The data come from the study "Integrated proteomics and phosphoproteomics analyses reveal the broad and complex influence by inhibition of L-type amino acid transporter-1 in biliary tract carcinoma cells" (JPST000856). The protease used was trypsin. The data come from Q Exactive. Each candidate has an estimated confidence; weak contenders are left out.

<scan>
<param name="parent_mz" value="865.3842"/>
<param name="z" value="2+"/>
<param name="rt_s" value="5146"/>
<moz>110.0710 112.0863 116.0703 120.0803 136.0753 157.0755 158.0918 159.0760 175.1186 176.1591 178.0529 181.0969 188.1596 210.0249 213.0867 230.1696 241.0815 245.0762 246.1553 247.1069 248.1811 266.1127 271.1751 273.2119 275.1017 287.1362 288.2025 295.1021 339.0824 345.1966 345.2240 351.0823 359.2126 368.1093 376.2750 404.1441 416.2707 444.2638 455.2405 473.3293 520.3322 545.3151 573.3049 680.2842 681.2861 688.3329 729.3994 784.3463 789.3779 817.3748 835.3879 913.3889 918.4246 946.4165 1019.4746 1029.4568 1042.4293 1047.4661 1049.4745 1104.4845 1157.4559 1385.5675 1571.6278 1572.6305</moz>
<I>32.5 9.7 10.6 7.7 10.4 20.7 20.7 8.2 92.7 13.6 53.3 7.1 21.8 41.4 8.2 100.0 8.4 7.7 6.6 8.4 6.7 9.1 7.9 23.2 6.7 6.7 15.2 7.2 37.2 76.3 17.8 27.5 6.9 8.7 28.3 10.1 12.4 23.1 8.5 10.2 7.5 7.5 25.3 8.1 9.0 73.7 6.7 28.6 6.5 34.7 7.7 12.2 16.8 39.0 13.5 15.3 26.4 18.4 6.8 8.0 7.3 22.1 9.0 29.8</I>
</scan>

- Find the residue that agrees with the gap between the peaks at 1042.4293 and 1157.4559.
  Subtraction gives 115.0266, which matches the residue mass of aspartate (D) (115.0269).

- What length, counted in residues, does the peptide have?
  Residue count: 11.

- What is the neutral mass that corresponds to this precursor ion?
  1728.754 Da, calculated as (m/z − 1.00728) × 2.

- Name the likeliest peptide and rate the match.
  [+229.1629]-DVEDEET[+79.9663]WIRE [0.90]

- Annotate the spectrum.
  Imm-R-NH3 at 112.0863; intact tag at 230.1696; y2-NH3+ at 287.1362; b1+ at 345.1966; a2+ at 416.2707; b2+ at 444.2638; a3+ at 545.3151; b3+ at 573.3049; b4+ at 688.3329; y5+ at 784.3463; a5+ at 789.3779; b5+ at 817.3748; y6+ at 913.3889; a6+ at 918.4246; b6+ at 946.4165; b7-H3PO4+ at 1029.4568; y7+ at 1042.4293; y8+ at 1157.4559; y10+ at 1385.5675

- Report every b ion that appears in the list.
  b1, b2, b3, b4, b5 and b6.

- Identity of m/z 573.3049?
  That peak, m/z 573.3049, is b3+: the first 3 residues (DVE), charge 1+.

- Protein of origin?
  Spectrin alpha chain, non-erythrocytic 1 (SPTAN1, Q13813), residues 792 to 802.

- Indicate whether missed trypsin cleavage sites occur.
  1, located after R10.